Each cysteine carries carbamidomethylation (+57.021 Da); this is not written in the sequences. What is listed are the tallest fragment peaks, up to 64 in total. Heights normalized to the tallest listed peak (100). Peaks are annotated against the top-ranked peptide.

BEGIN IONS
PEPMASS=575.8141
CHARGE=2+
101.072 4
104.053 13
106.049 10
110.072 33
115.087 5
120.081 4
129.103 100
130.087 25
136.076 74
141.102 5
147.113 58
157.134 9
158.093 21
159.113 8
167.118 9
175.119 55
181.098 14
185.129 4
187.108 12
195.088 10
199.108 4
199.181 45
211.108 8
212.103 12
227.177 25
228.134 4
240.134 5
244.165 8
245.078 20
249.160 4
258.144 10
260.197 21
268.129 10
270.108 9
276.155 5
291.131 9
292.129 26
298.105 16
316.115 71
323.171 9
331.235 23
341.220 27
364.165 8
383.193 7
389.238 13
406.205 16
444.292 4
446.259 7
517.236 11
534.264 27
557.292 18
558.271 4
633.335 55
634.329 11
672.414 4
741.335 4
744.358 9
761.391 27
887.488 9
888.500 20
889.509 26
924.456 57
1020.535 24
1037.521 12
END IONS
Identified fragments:
- 175.119: y_1 +R
- 406.205: y_4 +SSG
- 534.264: y_5 +Q
- 633.335: y_6 +V
- 761.391: y_7 +Q
- 924.456: y_8 +Y
- 227.177: b_2 +IL
- 158.093: y_1-NH3
- 517.236: y_5-NH3
- 744.358: y_7-NH3
- 199.181: a_2
- 101.072: imm. Q
- 136.076: imm. Y
Plausible peptides:
1) ILYQVQSSGR - 0.99
Modifications: none
Elemental formula: C50H83N15O16
Error: -0.5 ppm
Protein: Mitochondrial thiamine pyrophosphate carrier 1 (NCU03989, Q7RXJ3)
Protein positions: 62-71
Residues whose order the peaks leave open: S7-G9

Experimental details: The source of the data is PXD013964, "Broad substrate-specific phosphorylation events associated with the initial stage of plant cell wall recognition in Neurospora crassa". Sample: Neurospora crassa. Conditions of this sample: strain: FGSC 2489; genotype: wild type; medium: Vogel's salts, pre-grown on 2% sucrose; treatment: D-xylose; dose: 2 mM; time: 2 minute. The peptides come from proteins digested with trypsin. Measured on Q Exactive.